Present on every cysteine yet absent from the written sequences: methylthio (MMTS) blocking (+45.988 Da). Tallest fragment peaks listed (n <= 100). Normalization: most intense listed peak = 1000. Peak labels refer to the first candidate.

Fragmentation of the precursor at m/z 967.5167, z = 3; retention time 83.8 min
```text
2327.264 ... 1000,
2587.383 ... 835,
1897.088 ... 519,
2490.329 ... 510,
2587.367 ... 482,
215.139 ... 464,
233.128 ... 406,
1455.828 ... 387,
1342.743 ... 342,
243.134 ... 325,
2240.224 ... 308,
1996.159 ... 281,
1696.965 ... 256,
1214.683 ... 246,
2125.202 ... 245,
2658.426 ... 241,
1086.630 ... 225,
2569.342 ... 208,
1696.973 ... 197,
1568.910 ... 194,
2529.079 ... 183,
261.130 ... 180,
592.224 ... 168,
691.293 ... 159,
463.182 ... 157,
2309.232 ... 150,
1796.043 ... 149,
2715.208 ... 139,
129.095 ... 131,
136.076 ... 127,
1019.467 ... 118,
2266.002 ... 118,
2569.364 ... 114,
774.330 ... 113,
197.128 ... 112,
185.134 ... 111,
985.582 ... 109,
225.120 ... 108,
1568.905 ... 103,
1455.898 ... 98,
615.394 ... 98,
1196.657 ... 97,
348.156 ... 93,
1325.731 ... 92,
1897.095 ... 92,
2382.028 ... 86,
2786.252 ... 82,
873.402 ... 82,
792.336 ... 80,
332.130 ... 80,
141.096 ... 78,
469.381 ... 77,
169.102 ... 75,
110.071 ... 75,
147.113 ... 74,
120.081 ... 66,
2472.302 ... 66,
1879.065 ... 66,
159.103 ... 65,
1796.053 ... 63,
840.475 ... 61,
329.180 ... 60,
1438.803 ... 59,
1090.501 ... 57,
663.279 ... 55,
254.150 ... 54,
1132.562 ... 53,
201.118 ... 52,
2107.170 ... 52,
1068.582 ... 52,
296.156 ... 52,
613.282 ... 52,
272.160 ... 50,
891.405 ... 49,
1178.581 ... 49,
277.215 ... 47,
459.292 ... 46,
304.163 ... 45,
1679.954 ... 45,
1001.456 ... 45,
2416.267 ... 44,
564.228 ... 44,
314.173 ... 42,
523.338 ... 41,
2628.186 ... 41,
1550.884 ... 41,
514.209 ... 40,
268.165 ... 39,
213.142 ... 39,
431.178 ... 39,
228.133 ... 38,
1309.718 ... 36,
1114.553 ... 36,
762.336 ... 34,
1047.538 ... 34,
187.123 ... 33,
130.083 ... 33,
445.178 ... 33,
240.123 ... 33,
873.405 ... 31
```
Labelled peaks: 2327.264 [y20], 1897.088 [y16], 2490.329 [y21], 2587.367 [y22], 215.139 [a2], 1455.828 [y12], 1342.743 [y11], 243.134 [b2], 2240.224 [y19], 1996.159 [y17], 1214.683 [y10], 2125.202 [y18], 2658.426 [y23], 1086.630 [y9], 1696.973 [y14], 1568.910 [y13], 592.224 [internal-PYSDE], 691.293 [internal-PYSDEV], 463.182 [internal-PYSD], 2309.232 [y20-18], 1796.043 [y15], 136.076 [immonium Y], 2569.364 [y22-18], 985.582 [y8], 225.120 [b2-18], 615.394 [y5], 348.156 [internal-PYS], 1325.731 [y11-17], 147.113 [y1], 2472.302 [y21-18], 1879.065 [y16-18], 840.475 [y14-17^2], 329.180 [internal-TVQ], 1438.803 [y12-17], 2107.170 [y18-18], 459.292 [y4], 1679.954 [y14-17], 314.173 [b3], 431.178 [internal-SDEV], 228.133 [internal-VQ]
First choice: ELAPYSDEVTVQILQQTEQLRAQLK (confidence 99%)
Modifications: none
Error: -0.3 ppm
Intensity explained: 59%
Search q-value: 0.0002
Protein: Apolipoprotein A-I (EOD39_20374, A0A444UVN0)
Residues: 106-130

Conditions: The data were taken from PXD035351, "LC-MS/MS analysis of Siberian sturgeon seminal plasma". Sample species: Acipenser baerii. Digestion protease: trypsin. Which instrument? Orbitrap Exploris 480.